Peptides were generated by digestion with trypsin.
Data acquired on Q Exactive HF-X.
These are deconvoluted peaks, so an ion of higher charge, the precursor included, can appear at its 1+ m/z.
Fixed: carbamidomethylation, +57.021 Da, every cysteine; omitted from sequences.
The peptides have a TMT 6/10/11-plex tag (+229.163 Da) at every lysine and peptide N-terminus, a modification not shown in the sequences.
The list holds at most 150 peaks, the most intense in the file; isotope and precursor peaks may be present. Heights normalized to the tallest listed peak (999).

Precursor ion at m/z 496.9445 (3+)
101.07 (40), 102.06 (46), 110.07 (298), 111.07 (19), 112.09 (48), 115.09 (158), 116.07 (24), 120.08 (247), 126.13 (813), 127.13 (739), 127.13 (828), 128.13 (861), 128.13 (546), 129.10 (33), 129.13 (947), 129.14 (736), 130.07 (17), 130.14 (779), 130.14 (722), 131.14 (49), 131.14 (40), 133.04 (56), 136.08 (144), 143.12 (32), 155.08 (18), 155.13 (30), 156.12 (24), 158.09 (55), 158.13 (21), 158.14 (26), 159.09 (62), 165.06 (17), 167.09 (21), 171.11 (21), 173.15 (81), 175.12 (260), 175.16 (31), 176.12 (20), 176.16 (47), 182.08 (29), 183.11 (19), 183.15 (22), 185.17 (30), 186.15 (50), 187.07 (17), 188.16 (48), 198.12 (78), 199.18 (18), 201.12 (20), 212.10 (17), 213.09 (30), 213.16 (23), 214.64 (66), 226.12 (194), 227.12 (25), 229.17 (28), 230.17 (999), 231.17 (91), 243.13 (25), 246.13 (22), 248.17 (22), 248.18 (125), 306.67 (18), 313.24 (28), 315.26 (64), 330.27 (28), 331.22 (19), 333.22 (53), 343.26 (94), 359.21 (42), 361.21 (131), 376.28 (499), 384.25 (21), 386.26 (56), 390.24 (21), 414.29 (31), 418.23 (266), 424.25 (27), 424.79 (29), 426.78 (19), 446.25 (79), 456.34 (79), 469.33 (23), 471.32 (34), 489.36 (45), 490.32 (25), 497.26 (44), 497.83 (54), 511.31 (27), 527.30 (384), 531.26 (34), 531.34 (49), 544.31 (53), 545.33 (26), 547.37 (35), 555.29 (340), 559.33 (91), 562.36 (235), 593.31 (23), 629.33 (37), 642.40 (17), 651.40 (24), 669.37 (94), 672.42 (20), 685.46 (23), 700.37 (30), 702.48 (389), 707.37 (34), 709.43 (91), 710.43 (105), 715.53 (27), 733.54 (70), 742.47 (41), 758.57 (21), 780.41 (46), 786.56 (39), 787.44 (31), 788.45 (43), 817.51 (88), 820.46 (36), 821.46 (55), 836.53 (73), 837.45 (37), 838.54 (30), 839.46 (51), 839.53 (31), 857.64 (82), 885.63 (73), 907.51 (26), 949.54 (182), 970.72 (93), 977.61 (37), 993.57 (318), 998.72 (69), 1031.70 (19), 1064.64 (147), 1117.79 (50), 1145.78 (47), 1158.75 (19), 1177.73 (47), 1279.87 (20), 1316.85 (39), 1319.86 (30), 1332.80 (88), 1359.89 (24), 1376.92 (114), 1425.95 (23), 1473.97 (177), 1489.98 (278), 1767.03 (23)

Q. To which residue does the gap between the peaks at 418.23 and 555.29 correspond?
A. Difference 137.06, in line with histidine (H) (residue mass 137.06).

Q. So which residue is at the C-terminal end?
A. The residue is lysine (K).

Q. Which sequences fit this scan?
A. MGHPQFWK
Chance of being right: 0.99
Next best: none close

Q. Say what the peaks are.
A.
| m/z | ion |
|---|---|
| 101.07 | imm Q |
| 110.07 | imm H |
| 111.07 | imm H+i |
| 120.08 | imm F |
| 126.13 | reporter ion |
| 127.13 | reporter ion |
| 127.13 | reporter ion |
| 128.13 | reporter ion |
| 128.13 | reporter ion |
| 129.13 | reporter ion |
| 129.14 | reporter ion |
| 130.14 | reporter ion |
| 130.14 | reporter ion |
| 131.14 | reporter ion |
| 131.14 | reporter ion |
| 159.09 | imm W |
| 230.17 | tag ion |
| 231.17 | tag ion+i |
| 333.22 | a1 |
| 361.21 | b1 |
| 376.28 | y1 |
| 390.24 | a2 |
| 418.23 | b2 |
| 527.30 | a3 |
| 545.33 | y2-NH3 |
| 555.29 | b3 |
| 562.36 | y2 |
| 709.43 | y3 |
| 780.41 | b5 |
| 820.46 | y4-NH3 |

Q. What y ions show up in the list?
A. y1, y2 and y3.

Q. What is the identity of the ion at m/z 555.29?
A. m/z 555.29 corresponds to b3, i.e. the first 3 residues (MGH), charge 1+.

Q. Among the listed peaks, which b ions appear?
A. b1, b2, b3 and b5.